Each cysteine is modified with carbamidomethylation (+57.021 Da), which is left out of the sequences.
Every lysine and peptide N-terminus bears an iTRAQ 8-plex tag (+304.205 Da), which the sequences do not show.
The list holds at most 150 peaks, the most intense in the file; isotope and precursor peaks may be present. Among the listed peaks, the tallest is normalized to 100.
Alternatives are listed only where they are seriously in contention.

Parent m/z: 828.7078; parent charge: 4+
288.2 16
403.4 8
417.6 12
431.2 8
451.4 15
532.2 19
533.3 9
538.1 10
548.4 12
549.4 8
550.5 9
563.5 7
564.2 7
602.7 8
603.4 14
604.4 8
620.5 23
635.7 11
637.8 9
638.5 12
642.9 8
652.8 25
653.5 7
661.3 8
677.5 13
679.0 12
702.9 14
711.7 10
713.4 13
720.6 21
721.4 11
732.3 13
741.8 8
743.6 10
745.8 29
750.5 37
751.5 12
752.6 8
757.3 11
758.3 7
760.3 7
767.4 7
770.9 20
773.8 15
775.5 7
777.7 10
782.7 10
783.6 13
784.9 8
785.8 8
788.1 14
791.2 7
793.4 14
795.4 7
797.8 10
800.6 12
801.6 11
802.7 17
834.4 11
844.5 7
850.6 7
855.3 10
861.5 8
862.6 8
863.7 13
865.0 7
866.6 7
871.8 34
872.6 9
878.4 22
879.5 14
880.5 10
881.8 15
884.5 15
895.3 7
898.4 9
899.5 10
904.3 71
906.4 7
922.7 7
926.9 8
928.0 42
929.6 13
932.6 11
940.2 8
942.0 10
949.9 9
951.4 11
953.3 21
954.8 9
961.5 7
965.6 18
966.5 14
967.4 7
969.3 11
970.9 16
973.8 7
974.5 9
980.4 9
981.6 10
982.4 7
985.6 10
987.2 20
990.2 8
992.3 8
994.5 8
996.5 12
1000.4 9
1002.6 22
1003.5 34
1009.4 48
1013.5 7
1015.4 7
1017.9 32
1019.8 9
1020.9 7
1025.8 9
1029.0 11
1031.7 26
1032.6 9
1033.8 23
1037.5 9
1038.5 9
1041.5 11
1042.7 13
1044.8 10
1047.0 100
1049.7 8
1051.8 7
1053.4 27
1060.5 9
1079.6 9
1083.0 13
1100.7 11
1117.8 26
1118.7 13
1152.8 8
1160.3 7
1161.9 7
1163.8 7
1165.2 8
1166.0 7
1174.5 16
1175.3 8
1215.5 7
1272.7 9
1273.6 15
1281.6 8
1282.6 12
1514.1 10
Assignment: TKPPLEPGTVLYEAELSQFAEDIR
ID confidence: 0.90
Other candidates: none
Calculated mass: 3310.7910 Da; Error: +3.3 ppm; Share of listed intensity explained: 18%; Cleavages seen: 12 of 23; Measured neutral mass: 3310.802 Da; Order not shown by the fragments: T1-E6, P7-L11, E15-L16, I23-R24
Peak identities: y2 at 288.2, y3 at 403.4, y4 at 532.2, y5 at 603.4, y6 at 750.5, y7 at 878.4, y8 at 965.6, y18²⁺ at 1019.8, b11²⁺ at 871.8, b12²⁺ at 953.3, b13²⁺ at 1017.9, b14²⁺ at 1053.4, b16²⁺ at 1174.5, b15²⁺ or a5 at 1117.8, y4 M+1 at 533.3, y6 M+1 at 751.5, y7 M+1 at 879.5, y8 M+1 at 966.5

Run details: The origin of the sample is Rattus rattus. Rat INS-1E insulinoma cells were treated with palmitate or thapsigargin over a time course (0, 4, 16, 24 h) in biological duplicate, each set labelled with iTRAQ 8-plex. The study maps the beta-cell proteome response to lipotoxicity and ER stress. Recorded for this sample: material: INS-1E insulinoma cells; strain: INS-1E. The sample was digested using trypsin. Instrument = LTQ Orbitrap Velos; fragmentation = CID. Fragment tolerance: 0.5 m/z.